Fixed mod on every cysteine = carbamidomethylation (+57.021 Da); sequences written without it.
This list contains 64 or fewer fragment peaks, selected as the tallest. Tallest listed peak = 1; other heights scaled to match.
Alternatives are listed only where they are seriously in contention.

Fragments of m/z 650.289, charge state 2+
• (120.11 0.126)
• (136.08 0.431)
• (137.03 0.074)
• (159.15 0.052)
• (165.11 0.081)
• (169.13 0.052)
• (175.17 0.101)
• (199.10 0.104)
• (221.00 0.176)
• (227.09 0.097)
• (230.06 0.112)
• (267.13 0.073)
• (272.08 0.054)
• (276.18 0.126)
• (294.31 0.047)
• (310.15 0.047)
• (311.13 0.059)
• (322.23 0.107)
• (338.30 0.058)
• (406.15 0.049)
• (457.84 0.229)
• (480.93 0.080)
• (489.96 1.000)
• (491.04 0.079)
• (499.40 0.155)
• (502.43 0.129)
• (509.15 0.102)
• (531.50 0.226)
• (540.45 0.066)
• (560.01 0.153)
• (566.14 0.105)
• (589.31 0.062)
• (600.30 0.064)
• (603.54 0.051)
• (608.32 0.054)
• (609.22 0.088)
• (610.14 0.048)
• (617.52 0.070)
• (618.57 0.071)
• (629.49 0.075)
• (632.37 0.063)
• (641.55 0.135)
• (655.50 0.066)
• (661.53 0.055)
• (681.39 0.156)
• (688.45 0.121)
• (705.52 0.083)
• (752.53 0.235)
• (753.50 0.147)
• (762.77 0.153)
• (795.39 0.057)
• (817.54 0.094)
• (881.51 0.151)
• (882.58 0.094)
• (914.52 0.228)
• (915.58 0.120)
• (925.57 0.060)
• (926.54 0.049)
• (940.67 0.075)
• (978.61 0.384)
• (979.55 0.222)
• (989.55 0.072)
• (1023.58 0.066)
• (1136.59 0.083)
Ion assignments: 175.17 [y1] | 566.14 [y4] | 681.39 [y5] | 752.53 [y6] | 881.51 [y7] | 978.61 [y8] | 489.96 [y8^2] | 540.45 [y9^2] | 1136.59 [y10] | 221.00 [b2] | 531.50 [y9-18^2] | 560.01 [y10-18^2] | 294.31 [a3] | 322.23 [b3 or y2] | 641.55 [p-18^2] | 753.50 [y6 M+1] | 882.58 [y7 M+1] | 979.55 [y8 M+1]
ID: YGTPEADMIM[Oxidation]R (confidence 55%); alternatively YGTPEADM[Oxidation]IMR (confidence 45%)
Source protein: Uncharacterized protein (TGME49_246720, A0A125YIW9)
Measured neutral mass: 1298.563 Da

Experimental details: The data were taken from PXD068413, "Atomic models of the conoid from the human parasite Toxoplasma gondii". The analysed material came from Toxoplasma gondii. Proteolysis: trypsin. The instrument used was Orbitrap Eclipse. The fragment scans are low resolution (about ±0.5 m/z).